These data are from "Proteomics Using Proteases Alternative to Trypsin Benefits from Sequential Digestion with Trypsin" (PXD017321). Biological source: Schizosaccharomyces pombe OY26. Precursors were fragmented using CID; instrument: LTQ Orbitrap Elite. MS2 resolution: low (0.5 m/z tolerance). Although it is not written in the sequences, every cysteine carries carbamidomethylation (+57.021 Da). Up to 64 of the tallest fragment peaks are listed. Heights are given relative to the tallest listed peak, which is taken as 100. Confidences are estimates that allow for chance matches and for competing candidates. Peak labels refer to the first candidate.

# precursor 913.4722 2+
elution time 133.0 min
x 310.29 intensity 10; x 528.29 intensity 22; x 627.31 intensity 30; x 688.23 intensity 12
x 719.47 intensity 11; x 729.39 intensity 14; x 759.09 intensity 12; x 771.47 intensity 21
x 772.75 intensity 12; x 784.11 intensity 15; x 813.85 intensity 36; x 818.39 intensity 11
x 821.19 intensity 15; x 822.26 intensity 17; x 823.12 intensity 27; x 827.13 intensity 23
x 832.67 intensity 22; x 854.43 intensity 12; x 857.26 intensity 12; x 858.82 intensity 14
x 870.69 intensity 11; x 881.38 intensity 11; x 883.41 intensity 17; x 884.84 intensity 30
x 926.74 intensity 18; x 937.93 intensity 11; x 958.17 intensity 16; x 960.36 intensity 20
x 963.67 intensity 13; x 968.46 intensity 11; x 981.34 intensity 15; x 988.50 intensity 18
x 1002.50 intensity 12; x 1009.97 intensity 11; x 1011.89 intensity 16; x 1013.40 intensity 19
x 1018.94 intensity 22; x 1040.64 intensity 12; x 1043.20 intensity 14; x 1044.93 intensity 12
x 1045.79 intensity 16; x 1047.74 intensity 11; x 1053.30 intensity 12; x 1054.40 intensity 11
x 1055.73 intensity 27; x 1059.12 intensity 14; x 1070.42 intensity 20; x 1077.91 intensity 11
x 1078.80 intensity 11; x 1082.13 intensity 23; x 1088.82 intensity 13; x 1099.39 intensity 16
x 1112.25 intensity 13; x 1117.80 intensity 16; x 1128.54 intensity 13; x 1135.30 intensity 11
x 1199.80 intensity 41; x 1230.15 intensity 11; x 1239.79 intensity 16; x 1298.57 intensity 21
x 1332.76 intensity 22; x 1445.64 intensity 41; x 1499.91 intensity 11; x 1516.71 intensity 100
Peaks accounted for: 310.29 is y_2 +KY, 771.47 is y_6, 1013.40 is y_8 +LE, 1199.80 is y_9 +W, 1298.57 is y_10 +V, 528.29 is b_5, 627.31 is b_6 +V, 926.74 is b_8 +WL, 1055.73 is b_9 +E, 1332.76 is b_11 +NY, 1445.64 is b_12 +L, 1516.71 is b_13 +A, 883.41 is y_7-NH3
Peptide: DLEAVVWLENYLAKY
Posterior probability: 99%
Lower-ranked matches: none close
Theoretical neutral mass: 1824.9298 Da
Precursor mass error: +0.0 ppm
Cleavages seen: 8 of 14
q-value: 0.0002
Residues whose order the peaks leave open: D1-V5, N10-Y11, K14-Y15